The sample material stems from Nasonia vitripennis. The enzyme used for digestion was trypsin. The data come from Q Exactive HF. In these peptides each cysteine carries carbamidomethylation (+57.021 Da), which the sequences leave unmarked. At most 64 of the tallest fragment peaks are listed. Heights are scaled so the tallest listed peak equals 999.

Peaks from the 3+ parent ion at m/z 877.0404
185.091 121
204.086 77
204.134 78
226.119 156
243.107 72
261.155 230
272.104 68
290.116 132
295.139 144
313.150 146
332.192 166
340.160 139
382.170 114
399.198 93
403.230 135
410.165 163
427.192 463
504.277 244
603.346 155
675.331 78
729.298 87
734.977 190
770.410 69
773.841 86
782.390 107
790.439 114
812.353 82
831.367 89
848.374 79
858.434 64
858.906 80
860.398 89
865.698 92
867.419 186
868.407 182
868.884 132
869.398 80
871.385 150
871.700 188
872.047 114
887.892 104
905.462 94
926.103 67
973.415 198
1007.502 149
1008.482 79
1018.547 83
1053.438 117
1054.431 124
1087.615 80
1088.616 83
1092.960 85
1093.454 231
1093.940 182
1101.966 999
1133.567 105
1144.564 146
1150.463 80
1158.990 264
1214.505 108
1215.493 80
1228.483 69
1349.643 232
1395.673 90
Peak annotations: 204.134 -> y2 +GK, 261.155 -> y3 +G, 332.192 -> y4 +A, 403.230 -> y5 +A, 504.277 -> y6 +T, 603.346 -> y7 +V, 1007.502 -> y10 +MCI, 1144.564 -> y11 +H, 773.841 -> y15^2+, 887.892 -> y17^2+ +NN, 973.415 -> y19^2+ +GN, 1053.438 -> y20^2+ +C, 1101.966 -> y21^2+ +P, 1158.990 -> y22^2+ +N, 185.091 -> b2 +SP, 313.150 -> b3 +Q, 427.192 -> b4 +N, 1092.960 -> y21-H2O^2+, 1093.454 -> y21-NH3^2+, 1150.463 -> y22-NH3^2+, 1214.505 -> y23-NH3^2+, 295.139 -> b3-H2O, 410.165 -> b4-NH3, 1054.431 -> b19-H2O^2+, 399.198 -> a4, 226.119 -> int PQ, 243.107 -> int QN, 340.160 -> int PQN
ID: SPQNPCGNNNGGCQHMCIVTAAGGK
ID confidence: confident, 99%
Calculated mass: 2628.1050 Da
Share of listed intensity explained: 57%
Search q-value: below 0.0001
Residues the ladder does not order: S1-P2, G7-N8, G11-Q14, M16-I18, G24-K25